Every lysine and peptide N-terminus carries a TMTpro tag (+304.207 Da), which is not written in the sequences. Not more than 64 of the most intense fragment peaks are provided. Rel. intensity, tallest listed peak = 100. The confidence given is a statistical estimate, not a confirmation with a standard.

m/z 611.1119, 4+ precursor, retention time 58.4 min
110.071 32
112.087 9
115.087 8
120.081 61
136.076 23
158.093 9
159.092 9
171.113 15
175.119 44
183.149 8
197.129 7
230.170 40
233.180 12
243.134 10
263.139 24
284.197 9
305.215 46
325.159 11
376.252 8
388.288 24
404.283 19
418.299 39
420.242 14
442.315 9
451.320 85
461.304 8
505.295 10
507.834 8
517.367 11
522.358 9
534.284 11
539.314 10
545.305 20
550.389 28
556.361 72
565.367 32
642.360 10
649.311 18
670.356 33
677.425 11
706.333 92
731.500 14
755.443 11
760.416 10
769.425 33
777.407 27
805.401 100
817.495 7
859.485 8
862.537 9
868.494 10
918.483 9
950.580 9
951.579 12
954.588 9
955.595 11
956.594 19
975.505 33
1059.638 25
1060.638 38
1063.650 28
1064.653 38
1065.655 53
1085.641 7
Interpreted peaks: y1+ at 451.320 | y2++ at 442.315 | y3++ at 507.834 | y4++ at 556.361 | y6++ at 677.425 | b1+ at 420.242 | b2+ at 534.284 | b3+ at 649.311 | b4+ at 706.333 | b5+ at 805.401 | b6+ at 918.483 | b7+ at 975.505 | a5+ at 777.407 | int(IGL) at 284.197 | intact tag at 305.215
Hits:
1. DNN(deam)GVIGLLEPMKK (confidence 0.98)
Modifications: deamidation on N3; Elemental formula: C90[13C]21H188N20[15N]6O31S; Calculated monoisotopic mass: 2440.4181 Da; Mass error: +0.2 ppm; Intensity explained: 37%; Bonds covered: 12 of 13; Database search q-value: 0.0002; Source protein: Regulator of chromosome condensation (RCC1, P18754); Species: Homo sapiens; Observed mass: 2440.418 Da; Residues whose order the peaks leave open: L9-E10

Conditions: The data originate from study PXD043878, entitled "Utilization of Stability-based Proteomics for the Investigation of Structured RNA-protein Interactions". This one is from Homo sapiens. The sample: strain: LNCaP; material: nuclear lysate. Proteins were subjected to digestion with trypsin. Recorded with HCD fragmentation (instrument: Orbitrap Exploris 480).